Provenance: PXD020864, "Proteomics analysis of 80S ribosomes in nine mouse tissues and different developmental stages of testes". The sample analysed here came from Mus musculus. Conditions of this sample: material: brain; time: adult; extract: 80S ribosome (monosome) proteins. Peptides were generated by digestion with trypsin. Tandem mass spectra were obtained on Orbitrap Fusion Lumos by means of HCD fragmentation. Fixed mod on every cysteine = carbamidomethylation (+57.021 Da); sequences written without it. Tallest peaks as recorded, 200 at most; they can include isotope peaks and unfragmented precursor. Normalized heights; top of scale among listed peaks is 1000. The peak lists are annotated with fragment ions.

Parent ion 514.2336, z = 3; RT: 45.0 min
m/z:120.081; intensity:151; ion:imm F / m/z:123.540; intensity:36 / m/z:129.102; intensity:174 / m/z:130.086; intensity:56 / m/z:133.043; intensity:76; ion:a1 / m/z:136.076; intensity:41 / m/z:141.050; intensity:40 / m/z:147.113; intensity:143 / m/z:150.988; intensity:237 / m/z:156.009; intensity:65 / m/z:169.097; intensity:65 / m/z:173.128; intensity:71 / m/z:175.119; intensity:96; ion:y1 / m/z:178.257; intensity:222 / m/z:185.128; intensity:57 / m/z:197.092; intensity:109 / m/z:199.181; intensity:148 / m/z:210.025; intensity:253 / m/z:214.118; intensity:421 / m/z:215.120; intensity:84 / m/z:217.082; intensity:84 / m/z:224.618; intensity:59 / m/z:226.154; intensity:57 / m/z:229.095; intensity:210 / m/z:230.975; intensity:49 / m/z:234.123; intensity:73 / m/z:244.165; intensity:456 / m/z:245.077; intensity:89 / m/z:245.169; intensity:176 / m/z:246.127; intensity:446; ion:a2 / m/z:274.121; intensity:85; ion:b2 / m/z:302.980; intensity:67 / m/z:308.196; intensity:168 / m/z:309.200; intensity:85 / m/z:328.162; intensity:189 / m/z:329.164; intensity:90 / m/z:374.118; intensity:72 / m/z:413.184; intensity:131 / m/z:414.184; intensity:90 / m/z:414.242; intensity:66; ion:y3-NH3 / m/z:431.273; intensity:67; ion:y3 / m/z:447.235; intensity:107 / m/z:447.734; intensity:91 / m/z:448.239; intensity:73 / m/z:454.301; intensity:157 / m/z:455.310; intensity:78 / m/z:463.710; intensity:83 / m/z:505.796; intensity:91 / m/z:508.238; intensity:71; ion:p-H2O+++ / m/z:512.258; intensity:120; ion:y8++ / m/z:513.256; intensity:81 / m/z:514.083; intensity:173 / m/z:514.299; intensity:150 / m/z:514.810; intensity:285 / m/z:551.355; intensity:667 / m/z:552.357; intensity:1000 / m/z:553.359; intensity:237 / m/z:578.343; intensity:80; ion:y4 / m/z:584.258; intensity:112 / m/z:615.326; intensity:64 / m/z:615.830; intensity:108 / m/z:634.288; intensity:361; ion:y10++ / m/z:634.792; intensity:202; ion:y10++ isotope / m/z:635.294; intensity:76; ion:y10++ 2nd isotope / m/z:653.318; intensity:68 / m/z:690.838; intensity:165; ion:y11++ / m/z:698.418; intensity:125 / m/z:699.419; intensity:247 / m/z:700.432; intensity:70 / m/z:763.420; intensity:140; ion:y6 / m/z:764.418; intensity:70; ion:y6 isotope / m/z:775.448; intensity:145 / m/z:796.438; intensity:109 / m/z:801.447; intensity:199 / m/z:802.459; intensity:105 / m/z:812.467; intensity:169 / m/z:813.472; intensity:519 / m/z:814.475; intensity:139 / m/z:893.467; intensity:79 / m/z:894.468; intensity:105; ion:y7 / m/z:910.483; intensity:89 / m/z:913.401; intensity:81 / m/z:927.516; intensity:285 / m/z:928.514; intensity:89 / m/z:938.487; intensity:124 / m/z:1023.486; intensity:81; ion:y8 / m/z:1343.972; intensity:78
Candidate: CLDEEMNAFKQR (99%)
Modified residues: only the fixed ones | Intensity explained: 19% | Backbone bonds with an ion: 8 of 11 | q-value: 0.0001 | Protein match: Septin-6 (Septin6, Q9R1T4) | Taxon: Mus musculus
Looks chimeric with: VNNFPPLPK, 2+, precursor 513.29. Ions: y1 147.113, b2 214.118, y2 244.165, b3 328.162, y4 454.301, y5 551.355, y7 812.467